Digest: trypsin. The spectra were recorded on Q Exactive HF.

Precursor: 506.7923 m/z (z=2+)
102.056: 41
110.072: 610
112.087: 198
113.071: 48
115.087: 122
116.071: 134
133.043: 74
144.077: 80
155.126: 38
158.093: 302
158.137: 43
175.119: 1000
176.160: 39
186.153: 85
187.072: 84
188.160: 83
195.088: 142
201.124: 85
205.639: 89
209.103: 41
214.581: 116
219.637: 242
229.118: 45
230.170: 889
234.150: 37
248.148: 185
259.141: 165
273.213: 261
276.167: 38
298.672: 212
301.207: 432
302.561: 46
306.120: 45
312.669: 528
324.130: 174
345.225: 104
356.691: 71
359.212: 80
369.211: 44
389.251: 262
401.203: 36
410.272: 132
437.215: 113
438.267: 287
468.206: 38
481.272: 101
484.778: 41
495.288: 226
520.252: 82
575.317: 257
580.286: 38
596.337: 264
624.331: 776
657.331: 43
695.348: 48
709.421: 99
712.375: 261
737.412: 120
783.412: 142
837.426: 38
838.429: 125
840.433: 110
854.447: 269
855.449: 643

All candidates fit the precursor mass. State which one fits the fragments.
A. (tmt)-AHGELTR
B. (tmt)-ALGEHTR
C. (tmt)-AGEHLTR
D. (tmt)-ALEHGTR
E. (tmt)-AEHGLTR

Candidate A.

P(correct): 99%
Assignments: y_1 at 175.119 | y_2 at 276.167 | y_3 at 389.251 | y_5 at 575.317 | y_6 at 712.375 | y_6^2+ at 356.691 | b_1 at 301.207 | b_2 at 438.267 | b_3 at 495.288 | b_4 at 624.331 | b_4^2+ at 312.669 | b_5 at 737.412 | b_5^2+ at 369.211 | y_1-17 at 158.093 | y_2-17 at 259.141 | y_6-17 at 695.348 | a_1 at 273.213 | a_2 at 410.272 | a_4 at 596.337 | a_5 at 709.421 | int(GE) at 187.072 | int(HG) at 195.088 | int(HGE-18) at 306.120 | int(HGE) at 324.130 | int(GELT) at 401.203 | int(HGEL) at 437.215 | immonium E at 102.056 | immonium H at 110.072 | immonium R-17 at 112.087 | cleaved tag at 230.170